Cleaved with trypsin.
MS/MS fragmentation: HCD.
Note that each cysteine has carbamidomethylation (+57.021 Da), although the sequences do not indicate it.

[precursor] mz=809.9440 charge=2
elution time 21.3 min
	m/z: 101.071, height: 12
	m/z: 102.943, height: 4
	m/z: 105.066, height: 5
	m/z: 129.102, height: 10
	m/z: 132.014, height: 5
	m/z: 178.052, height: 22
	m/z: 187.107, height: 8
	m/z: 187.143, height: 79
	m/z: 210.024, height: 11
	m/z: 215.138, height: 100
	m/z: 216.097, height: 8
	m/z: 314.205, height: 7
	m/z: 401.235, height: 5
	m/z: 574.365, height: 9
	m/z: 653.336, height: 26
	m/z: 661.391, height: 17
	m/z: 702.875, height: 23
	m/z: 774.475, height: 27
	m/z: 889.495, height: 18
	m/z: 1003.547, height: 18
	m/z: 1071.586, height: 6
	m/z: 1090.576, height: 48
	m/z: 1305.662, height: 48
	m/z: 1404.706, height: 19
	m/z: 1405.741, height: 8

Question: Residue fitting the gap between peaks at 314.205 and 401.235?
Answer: The difference is 87.030, which corresponds to serine (S), residue mass 87.032.

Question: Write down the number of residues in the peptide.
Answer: The peptide has 15 residues.

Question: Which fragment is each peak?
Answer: 574.365 [y5]; 661.391 [y6]; 774.475 [y7]; 889.495 [y8]; 1003.547 [y9]; 1090.576 [y10]; 1305.662 [y12]; 653.336 [y12++]; 702.875 [y13++]; 215.138 [b2]; 314.205 [b3]; 401.235 [b4]; 129.102 [y1-H2O]; 187.143 [a2]; 187.107 [int(VS)]; 216.097 [int(SQ)]; 101.071 [Q immonium]

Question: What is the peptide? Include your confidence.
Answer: TLVSQSNDLSSLRAK
P(correct): 99%

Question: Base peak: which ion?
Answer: m/z 215.138: b2, the first 2 residues (TL), charge 1+.

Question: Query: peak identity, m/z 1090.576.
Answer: The signal at m/z 1090.576 is annotated y10: the last 10 residues (SNDLSSLRAK), charge 1+.

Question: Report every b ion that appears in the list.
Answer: b2, b3 and b4.

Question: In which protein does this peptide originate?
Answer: Sperm acrosome-associated protein 9 (SPACA9, Q96E40), residues 102 to 116.